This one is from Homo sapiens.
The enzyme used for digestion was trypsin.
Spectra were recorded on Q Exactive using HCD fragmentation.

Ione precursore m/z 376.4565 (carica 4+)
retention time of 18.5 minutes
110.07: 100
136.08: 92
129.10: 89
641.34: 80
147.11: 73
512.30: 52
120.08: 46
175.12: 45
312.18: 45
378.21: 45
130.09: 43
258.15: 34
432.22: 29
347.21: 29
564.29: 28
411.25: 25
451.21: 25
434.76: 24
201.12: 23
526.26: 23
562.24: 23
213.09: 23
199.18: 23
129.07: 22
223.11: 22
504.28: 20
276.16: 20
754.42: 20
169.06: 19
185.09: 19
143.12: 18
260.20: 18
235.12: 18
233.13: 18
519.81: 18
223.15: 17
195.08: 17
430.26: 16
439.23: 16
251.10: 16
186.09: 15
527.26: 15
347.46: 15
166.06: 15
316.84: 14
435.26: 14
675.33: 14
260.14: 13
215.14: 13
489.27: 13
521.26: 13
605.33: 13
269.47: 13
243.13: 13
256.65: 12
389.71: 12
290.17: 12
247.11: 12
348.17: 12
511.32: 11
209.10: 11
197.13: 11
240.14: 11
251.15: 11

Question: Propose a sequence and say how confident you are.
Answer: GQGHGAQLLETVHR - very strong

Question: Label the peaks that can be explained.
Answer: y1 +R at 175.12, y2 +H at 312.18, y3 +V at 411.25, y4 +T at 512.30, y4^2 at 256.65, y5 +E at 641.34, y6 +L at 754.42, b2 +GQ at 186.09, b2-17 at 169.06, imm H at 110.07

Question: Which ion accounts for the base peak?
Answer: m/z 110.07 is due to imm H, that is, the immonium ion of histidine.